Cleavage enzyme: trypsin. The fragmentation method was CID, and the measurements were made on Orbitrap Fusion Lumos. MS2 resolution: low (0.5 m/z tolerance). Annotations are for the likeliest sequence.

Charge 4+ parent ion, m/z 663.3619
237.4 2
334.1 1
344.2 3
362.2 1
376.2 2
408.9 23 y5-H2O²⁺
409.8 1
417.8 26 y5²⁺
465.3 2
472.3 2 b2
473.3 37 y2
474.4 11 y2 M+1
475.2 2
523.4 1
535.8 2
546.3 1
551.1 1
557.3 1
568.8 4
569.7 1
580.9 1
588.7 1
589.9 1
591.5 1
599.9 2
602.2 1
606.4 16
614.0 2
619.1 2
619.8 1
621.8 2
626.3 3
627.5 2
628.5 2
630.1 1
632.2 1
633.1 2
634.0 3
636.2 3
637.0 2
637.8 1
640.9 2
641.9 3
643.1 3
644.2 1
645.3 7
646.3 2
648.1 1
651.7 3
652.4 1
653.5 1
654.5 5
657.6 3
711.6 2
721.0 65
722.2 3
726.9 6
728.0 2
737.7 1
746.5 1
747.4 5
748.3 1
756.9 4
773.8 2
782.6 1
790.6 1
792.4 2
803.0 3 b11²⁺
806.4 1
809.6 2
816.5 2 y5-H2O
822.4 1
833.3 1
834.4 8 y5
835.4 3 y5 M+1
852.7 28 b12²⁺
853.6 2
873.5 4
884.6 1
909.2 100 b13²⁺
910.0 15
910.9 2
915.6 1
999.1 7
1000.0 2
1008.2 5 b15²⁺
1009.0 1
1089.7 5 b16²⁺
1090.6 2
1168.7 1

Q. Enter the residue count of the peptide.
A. It contains 18 residues.

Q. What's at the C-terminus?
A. Lysine [K].

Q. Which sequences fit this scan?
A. [TMT6plex]-IEEFQSRPC[Carbamidomethyl]DIVIPTYPK[TMT6plex]
Estimated probability: 0.99
Alternative assignments: -